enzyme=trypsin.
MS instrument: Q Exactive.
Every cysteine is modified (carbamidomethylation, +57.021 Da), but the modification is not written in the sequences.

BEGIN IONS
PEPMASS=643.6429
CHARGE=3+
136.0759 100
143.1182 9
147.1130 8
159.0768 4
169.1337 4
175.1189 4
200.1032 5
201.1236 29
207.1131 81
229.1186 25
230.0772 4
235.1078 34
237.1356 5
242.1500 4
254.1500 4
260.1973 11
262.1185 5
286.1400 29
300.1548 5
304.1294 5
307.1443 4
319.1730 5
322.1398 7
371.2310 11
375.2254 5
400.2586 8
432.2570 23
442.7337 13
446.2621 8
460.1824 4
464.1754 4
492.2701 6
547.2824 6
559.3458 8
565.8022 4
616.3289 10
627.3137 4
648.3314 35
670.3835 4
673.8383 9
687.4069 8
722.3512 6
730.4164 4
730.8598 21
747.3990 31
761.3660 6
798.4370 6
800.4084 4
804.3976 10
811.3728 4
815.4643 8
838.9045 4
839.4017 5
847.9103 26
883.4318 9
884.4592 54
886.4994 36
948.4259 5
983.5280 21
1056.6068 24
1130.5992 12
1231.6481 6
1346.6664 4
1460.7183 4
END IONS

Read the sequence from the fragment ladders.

The 3+ precursor ion, m/z 643.6429, has neutral mass 1927.907 Da.

y ions, from the C-terminus, starting at water plus a proton (19.018):
y1 175.1189: +156.1011 = R
y3 319.1730: +144.0541 = possibly G + S (order not shown)
y4 432.2570: +113.0840 = L/I
y5 547.2824: +115.0254 = D
y6 648.3314: +101.0490 = T
y7 747.3990: +99.0676 = V
y8 884.4592: +137.0602 = H
y9 983.5280: +99.0688 = V
y10 1130.5992: +147.0712 = F
y11 1231.6481: +101.0489 = T
y12 1346.6664: +115.0183 = D
y13 1460.7183: +114.0519 = N
From the final y ion to the whole peptide (MH+): 468.20 = a gap (residues unknown)

The b series is read from the N-terminus and starts from a proton (1.007):
b2 235.1078: +234.1005 = possibly A + Y, or F + S, or H + P (order not shown)
b3 322.1398: +87.0320 = S

Across the two ladders, b 322.1398 to the complement of y 1460.7183: 147.06 = F

Partial sequence: [234.1005 Da]SFNDTFVHVTDL[144.0541 Da]R. Mass does not tell L from I, so L stands for either.

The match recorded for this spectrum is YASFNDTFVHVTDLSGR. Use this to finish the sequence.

The gap of 234.1005 is YA, calculated 234.100.
The gap of 144.0541 is SG, calculated 144.053.
Calculated mass 1927.906 Da; observed 1927.907 Da.

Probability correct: 99%
What each peak is:
m/z 136.0759: immonium Y
m/z 207.1131: a2
m/z 884.4592: y8
m/z 648.3314: y6
m/z 235.1078: b2
m/z 747.3990: y7
m/z 201.1236: int VT
m/z 847.9103: y15 2+
m/z 229.1186: int DL
m/z 432.2570: y4
m/z 983.5280: y9
m/z 730.8598: y13 2+
m/z 442.7337: y8 2+
m/z 1130.5992: y10
m/z 804.3976: y14 2+
m/z 616.3289: y11 2+
m/z 883.4318: y16 2+
m/z 673.8383: y12 2+
m/z 322.1398: b3
m/z 722.3512: y13-NH3 2+
m/z 492.2701: y9 2+
m/z 547.2824: y5
m/z 1231.6481: y11
m/z 304.1294: b3-H2O
m/z 319.1730: y3
m/z 839.4017: y15-NH3 2+
m/z 262.1185: int FN
m/z 237.1356: int VH
m/z 230.0772: int ND
m/z 175.1189: y1
m/z 1460.7183: y13
m/z 464.1754: int SFND
m/z 565.8022: y10 2+
m/z 838.9045: y15-H2O 2+
m/z 1346.6664: y12
m/z 159.0768: int AS